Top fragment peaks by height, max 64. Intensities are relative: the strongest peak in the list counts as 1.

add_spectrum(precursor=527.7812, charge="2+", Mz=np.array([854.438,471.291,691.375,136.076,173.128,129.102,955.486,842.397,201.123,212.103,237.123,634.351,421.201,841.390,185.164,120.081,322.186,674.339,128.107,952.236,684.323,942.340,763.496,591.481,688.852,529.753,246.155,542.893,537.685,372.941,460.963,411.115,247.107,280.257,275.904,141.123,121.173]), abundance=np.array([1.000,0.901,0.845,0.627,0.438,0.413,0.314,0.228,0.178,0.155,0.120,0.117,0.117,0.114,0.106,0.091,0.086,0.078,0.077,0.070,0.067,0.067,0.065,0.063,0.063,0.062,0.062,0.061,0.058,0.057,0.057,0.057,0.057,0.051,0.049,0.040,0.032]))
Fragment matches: y4+ (471.291), y5+ +Y (634.351), y6+ +G (691.375), y7+ +Y (854.438), y8+ +T (955.486), b2+ +VT (201.123), y1-H2O+ (129.102), a2+ (173.128), internal PN (212.103), immonium Y (136.076)
Putative peptide: VTYGYPNLK
Posterior probability: 0.99
Modifications: none | Elemental formula: C50H75N11O14 | Intensity explained: 71% | Backbone bonds with an ion: 5 of 8 | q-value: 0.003 | Measured neutral mass: 1053.548 Da | Specificity: one end was not made by the enzyme | Order not shown by the fragments: P6-K9

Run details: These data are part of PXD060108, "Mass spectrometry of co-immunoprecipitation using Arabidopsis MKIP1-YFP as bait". The sample derives from Arabidopsis thaliana. Proteins were cut into peptides with trypsin. Source instrument: Q Exactive. The software merged each recognised isotope cluster into one peak at charge 1.